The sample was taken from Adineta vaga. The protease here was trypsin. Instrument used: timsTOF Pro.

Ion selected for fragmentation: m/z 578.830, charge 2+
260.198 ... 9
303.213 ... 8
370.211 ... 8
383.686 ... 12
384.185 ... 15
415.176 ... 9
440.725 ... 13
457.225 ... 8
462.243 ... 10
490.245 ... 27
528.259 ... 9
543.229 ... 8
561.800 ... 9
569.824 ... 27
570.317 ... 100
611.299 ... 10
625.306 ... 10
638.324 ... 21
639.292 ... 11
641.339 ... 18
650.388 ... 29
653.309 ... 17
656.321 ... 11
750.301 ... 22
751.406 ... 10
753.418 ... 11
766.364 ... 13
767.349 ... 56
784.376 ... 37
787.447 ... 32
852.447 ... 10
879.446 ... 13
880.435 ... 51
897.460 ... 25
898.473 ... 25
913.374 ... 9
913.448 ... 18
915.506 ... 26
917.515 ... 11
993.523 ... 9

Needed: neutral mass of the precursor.
Mass (neutral) 1155.645 Da, computed as (m/z − 1.00728) × 2.

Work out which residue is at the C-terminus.
Lysine (K).

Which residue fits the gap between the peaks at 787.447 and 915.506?
With a residue mass of 128.059, glutamine (Q) matches the gap of 128.059.

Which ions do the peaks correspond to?
260.198 -> y_2, 650.388 -> y_5, 787.447 -> y_6, 915.506 -> y_7, 370.211 -> b_3, 784.376 -> b_6, 897.460 -> b_7, 898.473 -> y_7-17, 490.245 -> b_4-17, 653.309 -> b_5-17, 766.364 -> b_6-18, 767.349 -> b_6-17, 383.686 -> b_6-18^2+, 879.446 -> b_7-18, 880.435 -> b_7-17, 440.725 -> b_7-17^2+, 993.523 -> b_8-17, 569.824 -> precursor-18^2+, 570.317 -> precursor-17^2+, 415.176 -> int. HYN, 528.259 -> int. HYNI, 543.229 -> int. QHYN

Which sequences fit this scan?
QLQHYNIIK
Match probability: 0.99

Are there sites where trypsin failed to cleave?
No missed sites.

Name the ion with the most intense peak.
That's precursor-17^2+ at m/z 570.317, in other words the whole peptide after loss of ammonia.